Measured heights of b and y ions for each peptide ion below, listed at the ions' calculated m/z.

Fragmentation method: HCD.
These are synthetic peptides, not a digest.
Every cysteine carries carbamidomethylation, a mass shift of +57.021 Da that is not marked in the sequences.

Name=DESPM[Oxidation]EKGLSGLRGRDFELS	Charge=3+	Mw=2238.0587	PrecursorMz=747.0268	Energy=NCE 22
          m/z интенсивность     отнесение
-----------------------------------------
      106.050            29            y1
      219.134            18            y2
      245.077            69            b2
      332.109            43            b3
      495.245            49            y4
      703.873            66        y13^2+
      767.920            57        y14^2+
      872.918            59        b16^2+
      954.486           100        y17^2+
      998.002            51        y18^2+
$$$$

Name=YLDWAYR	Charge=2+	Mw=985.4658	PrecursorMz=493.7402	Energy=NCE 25
          m/z интенсивность     отнесение
-----------------------------------------
      175.119             2            y1
      277.155            21            b2
      298.153             1         y4^2+
      338.182             4            y2
      355.666             1         y5^2+
      392.182            10            b3
      409.219            11            y3
      412.208             1         y6^2+
      578.261             1            b4
      595.299            23            y4
      649.298             1            b5
      710.326           100            y5
      812.361             1            b6
      823.410            15            y6
$$$$

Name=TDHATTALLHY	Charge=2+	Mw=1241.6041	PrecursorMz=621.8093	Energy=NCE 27
          m/z интенсивность     отнесение
-----------------------------------------
      182.081           100            y1
      217.082            32            b2
      319.140            84            y2
      354.141            35            b3
      425.178            35            b4
      513.772            96         y9^2+
      526.226            11            b5
      531.272            41        b10^2+
      571.285            18        y10^2+
      698.310            20            b7
      811.394            42            b8
      818.441            48            y7
      889.478            33            y8
      924.479            51            b9
$$$$

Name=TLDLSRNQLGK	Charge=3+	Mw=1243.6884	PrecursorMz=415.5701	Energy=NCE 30
          m/z интенсивность     отнесение
-----------------------------------------
      147.113            12            y1
      204.134            27            y2
      215.139            11            b2
      317.218             6            y3
      330.166             3            b3
      401.730             9         y7^2+
      445.277             1            y4
      458.272            29         y8^2+
      515.786           100         y9^2+
      559.320             2            y5
      572.328            23        y10^2+
      802.453            10            y7
      915.537             2            y8
     1030.564             1            y9
$$$$

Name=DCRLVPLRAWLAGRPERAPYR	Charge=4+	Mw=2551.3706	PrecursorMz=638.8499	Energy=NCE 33
          m/z интенсивность     отнесение
-----------------------------------------
      175.119            65            y1
      276.065             8            b2
      331.690            10         y5^2+
      432.166             7            b3
      435.235             8            y3
      444.738            13         y7^2+
      505.782            19         b8^2+
      506.272            18            y4
      551.299             7         y9^2+
      555.644            35        b14^3+
      631.009            21        b16^3+
      634.340           100        b10^2+
      637.027            26        y16^3+
      644.318            16            b5
      662.373             9            y5
      670.050            22        y17^3+
      707.745            25        y18^3+
      736.399            17        y12^2+
      754.911             9        b13^2+
      771.918            14        y13^2+
      793.427            34        b20^3+
      888.469            12            y7
$$$$

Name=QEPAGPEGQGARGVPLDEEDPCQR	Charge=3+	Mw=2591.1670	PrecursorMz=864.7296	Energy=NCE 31
          m/z интенсивность     отнесение
-----------------------------------------
      175.119             3            y1
      258.108            21            b2
      280.634             2         y4^2+
      303.178             1            y2
      355.161             4            b3
      483.220             1            b5
      560.261           100            y4
      629.772            12        y10^2+
      675.288             5            y5
      785.868             2        y13^2+
      804.331             5            y6
      849.897             5        y15^2+
      913.926             2        y16^2+
      933.373            11            y7
      942.437            10        y17^2+
     1006.958             2        y18^2+
     1048.400             9            y8
     1055.484            11        y19^2+
     1083.995            15        y20^2+
     1161.484             2            y9
     1258.537            14           y10
$$$$

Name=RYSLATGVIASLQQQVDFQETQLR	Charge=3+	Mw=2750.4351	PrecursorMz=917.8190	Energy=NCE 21
          m/z интенсивность     отнесение
-----------------------------------------
      175.119            29            y1
      288.203            32            y2
      416.262            25            y3
      424.735            12         b8^2+
      481.277            22         b9^2+
      516.795            24        b10^2+
      517.309            44            y4
      520.288             4            b4
      560.311            16        b11^2+
      568.291             4         y9^2+
      591.325            12            b5
      632.320            10        y10^2+
      646.352            40            y5
      680.883            13        b13^2+
      692.373            10            b6
      696.349            21        y11^2+
      744.912            27        b14^2+
      749.394             7            b7
      760.379            21        y12^2+
      774.410            39            y6
      808.941            60        b15^2+
      816.921             9        y13^2+
      848.462            49            b8
      858.476            51        b16^2+
      860.437            12        y14^2+
      895.955            14        y15^2+
      915.989            19        b17^2+
      921.479            27            y7
      952.497             6        y16^2+
      961.547            34            b9
      989.523            16        b18^2+
     1032.584            32           b10
     1036.506           100            y8
     1053.553            12        b19^2+
     1081.066            11        y19^2+
     1118.074            14        b20^2+
     1119.616            24           b11
     1135.574            60            y9
     1168.598            11        b21^2+
     1232.700            28           b12
     1263.633            35           y10
     1289.169             8        b23^2+
     1360.758            20           b13
     1391.691            21           y11
     1488.817             6           b14
     1519.750            15           y12
$$$$

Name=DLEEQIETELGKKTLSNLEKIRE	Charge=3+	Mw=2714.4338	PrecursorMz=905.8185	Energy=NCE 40
          m/z интенсивность     отнесение
-----------------------------------------
      148.060             6            y1
      229.118           100            b2
      304.162            17            y2
      358.161            43            b3
      417.246            11            y3
      487.203            17            b4
      545.341            35            y4
      615.262             5            b5
      665.888            10        y11^2+
      674.383            21            y5
      729.936            10        y12^2+
      758.446            17        y13^2+
      787.467            16            y6
      814.988            10        y14^2+
      879.510             4        y15^2+
      901.510            17            y7
      930.033            17        y16^2+
      988.542            45            y8
      994.555            17        y17^2+
     1051.097             7        y18^2+
     1101.626            31            y9
     1115.126             4        y19^2+
     1179.647             5        y20^2+
     1202.674            55           y10
     1330.769            31           y11
     1458.864             4           y12
     1515.885             9           y13
$$$$

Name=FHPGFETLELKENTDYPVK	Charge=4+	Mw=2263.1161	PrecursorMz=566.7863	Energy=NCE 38
          m/z интенсивность     отнесение
-----------------------------------------
      147.113            66            y1
      246.181            11            y2
      285.135           100            b2
      343.234            73            y3
      439.209            16            b4
      506.297            51            y4
      547.280            31         y9^2+
      560.289             6        y14^3+
      586.277            25            b5
      586.293            25        b10^2+
      603.822            23        y10^2+
      621.324            13            y5
      668.343            13        y11^2+
      715.320            23            b6
      722.372             9            y6
      724.885            16        y12^2+
      775.409             6        y13^2+
      816.367            19            b7
      836.415            23            y7
      929.452             6            b8
      965.457            40            y8
     1093.552            18            y9
$$$$

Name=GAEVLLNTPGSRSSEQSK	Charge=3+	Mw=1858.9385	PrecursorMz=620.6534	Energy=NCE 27
          m/z интенсивность     отнесение
-----------------------------------------
      129.066            18            b2
      147.113             3            y1
      234.145             3            y2
      258.108            35            b3
      357.177            22            b4
      362.203             2            y3
      454.725             1         y8^2+
      470.261            13            b5
      483.236             1         y9^2+
      531.762            21        y10^2+
      578.278             1            y5
      582.286            17        y11^2+
      583.345             5            b6
      639.308            57        y12^2+
      665.310             1            y6
      695.850            95        y13^2+
      749.878             1        b15^2+
      752.392           100        y14^2+
      798.436             1            b8
      801.926            32        y15^2+
      813.908             2        b16^2+
      821.411             1            y7
      866.447             8        y16^2+
      965.465             1            y9
     1062.517             8           y10
     1163.565             1           y11
     1277.608             1           y12
     1390.692             1           y13
$$$$

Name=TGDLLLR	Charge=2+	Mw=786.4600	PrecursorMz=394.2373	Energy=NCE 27
          m/z интенсивность     отнесение
-----------------------------------------
      159.076            49            b2
      175.119            18            y1
      274.103            55            b3
      288.203            28            y2
      401.287            63            y3
      514.371            59            y4
      629.398            98            y5
      686.420           100            y6
$$$$

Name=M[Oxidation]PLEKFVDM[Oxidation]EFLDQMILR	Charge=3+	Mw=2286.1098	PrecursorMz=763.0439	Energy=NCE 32
          m/z интенсивность     отнесение
-----------------------------------------
      175.119            55            y1
      245.095            17            b2
      288.203            25            y2
      358.180            12            b3
      401.287            16            y3
      488.744            12         b8^2+
      518.286             8         y8^2+
      532.328            27            y4
      562.262             7         b9^2+
      626.783            18        b10^2+
      660.386            52            y5
      762.385             9            b6
      775.413           100            y6
      861.454            11            b7
      888.497            97            y7
      965.476             7        y15^2+
      976.481            10            b8
     1035.566            45            y8
     1164.608            20            y9
$$$$

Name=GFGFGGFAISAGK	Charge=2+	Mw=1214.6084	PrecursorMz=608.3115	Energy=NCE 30
          m/z интенсивность     отнесение
-----------------------------------------
      147.113             3            y1
      204.134            11            y2
      205.097            44            b2
      262.119            48            b3
      275.171            10            y3
      347.200             1         y7^2+
      362.203            39            y4
      409.187             3            b4
      466.208             3            b5
      475.287            14            y5
      477.756             4        y10^2+
      523.230             1            b6
      546.325            20            y6
      579.801             1        y12^2+
      693.393            12            y7
      741.336             1            b8
      750.414            27            y8
      807.436           100            y9
      854.420             1            b9
      954.504            18           y10
     1011.526            55           y11
$$$$